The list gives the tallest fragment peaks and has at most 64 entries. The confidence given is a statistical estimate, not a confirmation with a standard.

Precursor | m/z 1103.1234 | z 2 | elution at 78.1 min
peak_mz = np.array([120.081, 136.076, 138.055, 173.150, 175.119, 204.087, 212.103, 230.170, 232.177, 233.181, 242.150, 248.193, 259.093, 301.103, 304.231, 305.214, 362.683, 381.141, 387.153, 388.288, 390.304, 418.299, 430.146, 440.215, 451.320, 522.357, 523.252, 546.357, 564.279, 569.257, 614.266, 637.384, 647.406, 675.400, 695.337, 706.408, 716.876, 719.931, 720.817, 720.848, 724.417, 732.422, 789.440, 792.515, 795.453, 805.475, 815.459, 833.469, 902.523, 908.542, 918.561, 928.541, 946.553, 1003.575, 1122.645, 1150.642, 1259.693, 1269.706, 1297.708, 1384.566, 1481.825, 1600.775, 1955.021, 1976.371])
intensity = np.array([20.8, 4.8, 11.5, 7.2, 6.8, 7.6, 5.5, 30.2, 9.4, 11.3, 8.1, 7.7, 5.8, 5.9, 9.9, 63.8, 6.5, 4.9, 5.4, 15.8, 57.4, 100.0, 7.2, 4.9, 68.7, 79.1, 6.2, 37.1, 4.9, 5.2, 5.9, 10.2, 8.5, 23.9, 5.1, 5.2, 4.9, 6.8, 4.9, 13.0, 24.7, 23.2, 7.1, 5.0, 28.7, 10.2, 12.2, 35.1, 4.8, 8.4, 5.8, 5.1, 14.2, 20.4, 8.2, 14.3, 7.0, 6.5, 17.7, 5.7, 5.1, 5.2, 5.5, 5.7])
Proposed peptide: [TMTpro]-IQEGTLGFFIASDAK[TMTpro] (prob. 0.99)
PTMs: a TMTpro tag on the N-terminus and a TMTpro tag on K15; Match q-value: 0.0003; Protein: Calcium-activated potassium channel subunit alpha-1 (Kcnma1, Q62976)
Peak assignments: 120.08 Imm-F, 305.21 intact tag, 390.30 a1, 418.30 b1, 451.32 y1, 522.36 y2, 546.36 b2, 637.38 y3, 647.41 a3, 675.40 b3, 706.41 y4-H2O, 724.42 y4, 732.42 b4, 795.45 y5, 805.48 a5, 815.46 b5-H2O, 833.47 b5, 908.54 y6, 918.56 a6, 928.54 b6-H2O, 946.55 b6, 1003.58 b7, 1122.65 a8, 1150.64 b8, 1259.69 y9, 1297.71 b9, 1481.83 b11

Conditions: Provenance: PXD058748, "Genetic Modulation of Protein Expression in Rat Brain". Material from Rattus norvegicus was analysed. The proteins were cleaved with trypsin. Run on Orbitrap Fusion, fragmented with HCD.